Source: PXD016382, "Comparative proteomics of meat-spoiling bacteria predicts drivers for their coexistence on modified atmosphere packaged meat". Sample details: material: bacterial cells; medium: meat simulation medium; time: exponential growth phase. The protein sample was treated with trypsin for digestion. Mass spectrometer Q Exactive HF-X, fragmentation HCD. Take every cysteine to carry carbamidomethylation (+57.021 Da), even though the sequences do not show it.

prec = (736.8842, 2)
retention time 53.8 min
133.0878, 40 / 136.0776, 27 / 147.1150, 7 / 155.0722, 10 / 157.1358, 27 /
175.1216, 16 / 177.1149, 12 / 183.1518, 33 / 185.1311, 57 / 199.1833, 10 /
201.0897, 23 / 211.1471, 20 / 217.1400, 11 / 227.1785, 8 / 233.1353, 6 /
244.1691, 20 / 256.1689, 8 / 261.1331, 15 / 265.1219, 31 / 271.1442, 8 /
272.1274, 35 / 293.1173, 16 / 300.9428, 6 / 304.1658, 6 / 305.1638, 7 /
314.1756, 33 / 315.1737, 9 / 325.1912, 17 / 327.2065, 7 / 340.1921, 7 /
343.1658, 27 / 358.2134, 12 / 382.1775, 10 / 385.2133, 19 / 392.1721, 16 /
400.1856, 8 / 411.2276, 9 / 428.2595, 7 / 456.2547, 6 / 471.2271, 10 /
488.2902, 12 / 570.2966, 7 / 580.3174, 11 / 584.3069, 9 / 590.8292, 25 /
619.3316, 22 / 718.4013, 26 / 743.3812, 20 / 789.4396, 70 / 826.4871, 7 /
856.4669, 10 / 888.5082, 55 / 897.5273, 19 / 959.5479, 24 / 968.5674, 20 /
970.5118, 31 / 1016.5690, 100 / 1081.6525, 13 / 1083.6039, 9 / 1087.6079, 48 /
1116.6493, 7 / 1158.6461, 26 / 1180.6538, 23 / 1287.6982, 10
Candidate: YEPLNLYTNFAK
Assignment confidence: very strong, 99%
Molecular formula: C70H101N15O20 | Intensity explained: 17% | Backbone bonds with an ion: 7 of 11 | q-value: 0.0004 | Protein's organism: Carnobacterium divergens | Order taken from the database: Y1-E2, T8-A11
Fragment ions:
136.0776 imm Y
147.1150 y1
265.1219 a2
293.1173 b2
580.3174 y5
590.8292 y10++
743.3812 y6
856.4669 y7
970.5118 y8
1083.6039 y9
1180.6538 y10
Further peaks fit a co-eluting peptide: IAEAAGAVAVMALER, 2+, precursor 736.41. Ions: y1 175.1216, b2 185.1311, y2 304.1658, b3 314.1756, b4 385.2133, b5 456.2547, y4 488.2902, y5 619.3316, y6 718.4013, y7 789.4396, y8 888.5082, y9 959.5479, y10 1016.5690, y11 1087.6079, y12 1158.6461, y13 1287.6982